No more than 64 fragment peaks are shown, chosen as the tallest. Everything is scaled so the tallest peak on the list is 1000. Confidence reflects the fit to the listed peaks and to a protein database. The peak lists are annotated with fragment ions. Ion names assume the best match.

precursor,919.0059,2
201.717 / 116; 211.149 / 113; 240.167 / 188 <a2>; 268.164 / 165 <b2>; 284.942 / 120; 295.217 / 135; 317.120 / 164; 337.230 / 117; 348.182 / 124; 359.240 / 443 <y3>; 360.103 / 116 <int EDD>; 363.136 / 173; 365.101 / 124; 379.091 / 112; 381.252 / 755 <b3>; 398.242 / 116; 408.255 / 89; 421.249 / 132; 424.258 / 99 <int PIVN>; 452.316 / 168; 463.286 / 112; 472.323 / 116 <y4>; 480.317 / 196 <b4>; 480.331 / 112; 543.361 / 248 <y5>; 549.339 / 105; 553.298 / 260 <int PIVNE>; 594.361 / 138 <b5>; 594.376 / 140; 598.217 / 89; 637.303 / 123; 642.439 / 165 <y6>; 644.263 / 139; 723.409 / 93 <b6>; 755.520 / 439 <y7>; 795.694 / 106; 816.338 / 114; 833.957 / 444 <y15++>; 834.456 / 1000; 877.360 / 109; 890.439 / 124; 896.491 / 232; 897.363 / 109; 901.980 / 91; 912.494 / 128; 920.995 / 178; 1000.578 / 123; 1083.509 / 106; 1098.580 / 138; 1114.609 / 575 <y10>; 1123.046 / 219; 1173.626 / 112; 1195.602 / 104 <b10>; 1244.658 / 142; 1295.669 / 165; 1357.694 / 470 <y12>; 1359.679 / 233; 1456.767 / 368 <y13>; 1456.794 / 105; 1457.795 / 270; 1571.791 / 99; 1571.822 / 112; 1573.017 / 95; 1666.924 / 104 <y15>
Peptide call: (cam)-LPIVNEDDELVAIIAR - fairly high, 90%
Calculated monoisotopic mass: 1835.9993 Da | Mass error: -1.1 ppm | Bonds covered: 11 of 15 | Source protein: Inosine-5'-monophosphate dehydrogenase 2 (IMPDH2, P12268) | Residues: 209-224 | Organism: Homo sapiens | Observed mass: 1835.997 Da

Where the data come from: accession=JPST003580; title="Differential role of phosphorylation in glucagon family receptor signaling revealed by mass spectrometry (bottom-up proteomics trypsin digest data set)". Sample: Homo sapiens. Sample details: strain: FreeStyle 293-F; material: cells; treatment: vehicle (DMSO); time: 10 min. The peptides come from proteins digested with trypsin.